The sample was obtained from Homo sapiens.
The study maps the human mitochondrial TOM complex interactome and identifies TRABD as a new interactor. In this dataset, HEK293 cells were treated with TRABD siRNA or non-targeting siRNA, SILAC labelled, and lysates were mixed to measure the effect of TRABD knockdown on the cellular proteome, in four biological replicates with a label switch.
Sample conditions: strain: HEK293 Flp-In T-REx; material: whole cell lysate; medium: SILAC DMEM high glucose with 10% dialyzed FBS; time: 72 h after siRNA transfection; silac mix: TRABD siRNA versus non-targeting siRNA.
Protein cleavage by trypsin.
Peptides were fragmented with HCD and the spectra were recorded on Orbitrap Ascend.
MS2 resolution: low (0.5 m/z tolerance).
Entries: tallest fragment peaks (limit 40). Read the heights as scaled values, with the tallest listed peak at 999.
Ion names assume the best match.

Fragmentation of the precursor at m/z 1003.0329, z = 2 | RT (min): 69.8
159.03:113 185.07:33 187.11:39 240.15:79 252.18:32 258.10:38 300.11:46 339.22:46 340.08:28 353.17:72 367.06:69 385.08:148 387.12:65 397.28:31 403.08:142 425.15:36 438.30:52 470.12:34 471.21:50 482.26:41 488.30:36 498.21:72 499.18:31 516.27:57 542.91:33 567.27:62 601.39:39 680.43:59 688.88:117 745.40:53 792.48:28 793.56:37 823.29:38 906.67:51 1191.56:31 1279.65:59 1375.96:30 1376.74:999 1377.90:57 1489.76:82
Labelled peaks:
185.07: y1+ +R(+10.01)
339.22: y3+ +GP
438.30: y4+ +V
567.27: y5+ +E
680.43: y6+ +L
793.56: y7+ +L
906.67: y8+ +L
1279.65: y12+
1376.74: y13+ +P
688.88: y13++
1489.76: y14+ +L
745.40: y14++
403.08: b3+ +ESW
516.27: b4+ +L
385.08: b3-H2O+
498.21: b4-H2O+
488.30: a4+
601.39: a5+
159.03: imm W
499.18: b4-H2O+ isotope
1377.90: y13+ isotope
Possible identities:
#1 ESWLLPGSNDLLLEVGPR(+10.01), 0.99
Formula: C84[13C]6H143N19[15N]4O28
Error: -2.1 ppm
Bonds covered: 11 of 17
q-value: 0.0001
From protein: Phosphoribosylformylglycinamidine synthase (PFAS, O15067)